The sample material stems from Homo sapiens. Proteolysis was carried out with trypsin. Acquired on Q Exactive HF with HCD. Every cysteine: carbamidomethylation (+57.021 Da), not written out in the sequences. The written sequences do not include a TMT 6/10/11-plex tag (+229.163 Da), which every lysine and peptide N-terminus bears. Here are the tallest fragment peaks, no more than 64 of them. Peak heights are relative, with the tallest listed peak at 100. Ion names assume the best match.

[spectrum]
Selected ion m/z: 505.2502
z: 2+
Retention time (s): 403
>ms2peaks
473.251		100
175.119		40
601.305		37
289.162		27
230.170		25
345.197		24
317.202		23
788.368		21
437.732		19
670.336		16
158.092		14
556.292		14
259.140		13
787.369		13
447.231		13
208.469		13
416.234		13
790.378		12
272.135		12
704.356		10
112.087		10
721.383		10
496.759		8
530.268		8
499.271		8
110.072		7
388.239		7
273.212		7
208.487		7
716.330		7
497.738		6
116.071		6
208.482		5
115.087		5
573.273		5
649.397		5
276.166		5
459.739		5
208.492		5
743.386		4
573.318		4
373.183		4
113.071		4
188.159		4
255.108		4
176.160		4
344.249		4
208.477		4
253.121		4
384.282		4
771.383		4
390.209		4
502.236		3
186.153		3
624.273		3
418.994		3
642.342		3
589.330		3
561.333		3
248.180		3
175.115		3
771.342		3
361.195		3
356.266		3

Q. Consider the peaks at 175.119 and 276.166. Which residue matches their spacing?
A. Measured gap 101.047 versus residue mass 101.048: a match to threonine (T).

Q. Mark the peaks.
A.
- 175.119: y1 +R
- 276.166: y2 +T
- 390.209: y3 +N
- 447.231: y4 +G
- 345.197: b1 +D
- 416.234: b2 +A
- 158.092: y1-NH3
- 259.140: y2-NH3
- 373.183: y3-NH3
- 530.268: y5-CH4SO
- 601.305: y6-CH4SO
- 499.271: b3-CH4SO
- 556.292: b4-CH4SO
- 670.336: b5-CH4SO
- 716.330: b5-H2O
- 771.383: b6-CH4SO
- 317.202: a1
- 388.239: a2
- 473.251: prec-CH4SO^2+
- 112.087: immonium R-NH3
- 230.170: cleaved tag

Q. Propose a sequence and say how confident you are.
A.
#1 DAM(+15.99)GNTR, 99%